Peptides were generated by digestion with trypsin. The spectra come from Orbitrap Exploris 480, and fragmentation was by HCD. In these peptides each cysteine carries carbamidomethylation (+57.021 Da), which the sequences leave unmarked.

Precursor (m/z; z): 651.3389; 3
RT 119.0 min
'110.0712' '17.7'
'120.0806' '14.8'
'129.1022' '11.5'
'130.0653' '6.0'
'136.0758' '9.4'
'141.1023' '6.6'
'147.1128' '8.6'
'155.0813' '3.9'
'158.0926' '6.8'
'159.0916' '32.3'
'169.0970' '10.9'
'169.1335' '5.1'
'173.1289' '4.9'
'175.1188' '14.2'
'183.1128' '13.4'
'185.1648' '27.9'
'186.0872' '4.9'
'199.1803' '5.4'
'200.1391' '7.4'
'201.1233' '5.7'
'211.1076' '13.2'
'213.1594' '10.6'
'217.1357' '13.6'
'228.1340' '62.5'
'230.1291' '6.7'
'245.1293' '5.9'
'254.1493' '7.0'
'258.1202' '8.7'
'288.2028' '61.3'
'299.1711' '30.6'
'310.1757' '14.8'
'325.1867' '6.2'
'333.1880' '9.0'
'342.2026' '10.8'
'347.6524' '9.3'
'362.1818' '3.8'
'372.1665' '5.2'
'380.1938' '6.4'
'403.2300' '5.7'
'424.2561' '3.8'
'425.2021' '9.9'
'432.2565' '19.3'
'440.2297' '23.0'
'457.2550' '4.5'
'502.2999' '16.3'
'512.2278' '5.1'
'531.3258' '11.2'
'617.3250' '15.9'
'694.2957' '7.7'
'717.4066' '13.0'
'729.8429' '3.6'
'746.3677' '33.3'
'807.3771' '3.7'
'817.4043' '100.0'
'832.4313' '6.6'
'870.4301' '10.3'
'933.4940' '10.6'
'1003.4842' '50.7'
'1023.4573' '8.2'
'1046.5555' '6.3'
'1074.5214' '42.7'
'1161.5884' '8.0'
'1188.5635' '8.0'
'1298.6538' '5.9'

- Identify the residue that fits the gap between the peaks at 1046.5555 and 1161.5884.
  Spacing 115.0329 -> aspartate (D), residue mass 115.0269.

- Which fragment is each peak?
  175.12 (y1 +R); 333.19 (y3 +GT); 432.26 (y4 +V); 531.33 (y5 +V); 717.41 (y6 +W); 832.43 (y7 +D); 1046.56 (y9 +IT); 1161.59 (y10 +D); 1298.65 (y11 +H); 729.84 (y12²⁺ +C); 870.43 (y15²⁺ +PAI); 213.16 (b2 +VL); 158.09 (y1-NH3); 185.16 (a2); 694.30 (int PAICHD); 110.07 (imm. H); 159.09 (imm. W)

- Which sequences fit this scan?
  VLPAICHDITDWVVGTR 0.99

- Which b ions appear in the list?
  b2.

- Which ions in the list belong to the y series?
  y1, y3, y4, y5, y6, y7, y9, y10, y11, y12 and y15.

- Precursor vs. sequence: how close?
  Error -1.9 ppm vs. calculated m/z 651.3401.